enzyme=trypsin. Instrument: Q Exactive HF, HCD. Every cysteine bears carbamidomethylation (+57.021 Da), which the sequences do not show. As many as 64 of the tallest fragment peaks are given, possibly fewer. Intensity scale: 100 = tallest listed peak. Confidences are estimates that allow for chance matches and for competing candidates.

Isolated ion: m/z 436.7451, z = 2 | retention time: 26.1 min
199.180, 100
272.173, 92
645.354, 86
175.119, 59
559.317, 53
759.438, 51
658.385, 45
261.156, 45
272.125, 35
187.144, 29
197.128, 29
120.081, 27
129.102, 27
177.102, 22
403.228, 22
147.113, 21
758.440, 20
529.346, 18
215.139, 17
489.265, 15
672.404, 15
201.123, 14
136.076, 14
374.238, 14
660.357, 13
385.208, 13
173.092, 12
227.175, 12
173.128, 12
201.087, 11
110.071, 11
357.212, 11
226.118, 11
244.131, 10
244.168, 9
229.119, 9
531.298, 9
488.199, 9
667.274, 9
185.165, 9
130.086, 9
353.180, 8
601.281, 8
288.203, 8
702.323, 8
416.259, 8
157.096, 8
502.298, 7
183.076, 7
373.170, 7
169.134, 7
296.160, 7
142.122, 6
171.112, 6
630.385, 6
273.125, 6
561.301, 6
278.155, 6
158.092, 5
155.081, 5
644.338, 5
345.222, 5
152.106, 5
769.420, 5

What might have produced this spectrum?
EALGVLDR
P(correct): 99%

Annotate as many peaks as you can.
175.119 y1+ | 559.317 y5+ | 403.228 y3+ | 672.404 y6+ | 173.092 a2+ | 201.087 b2+ | 353.180 b4-H2O+ | 502.298 y4+ | 183.076 b2-H2O+ | 296.160 b3-H2O+ | 158.092 y1-NH3+
Probable co-eluting peptide: IIGVDINK, charge 2, m/z 436.26; its peaks: 147.113 y1+ | 227.175 b2+ | 261.156 y2+ | 374.238 y3+ | 489.265 y4+ | 645.354 y6+ | 758.440 y7+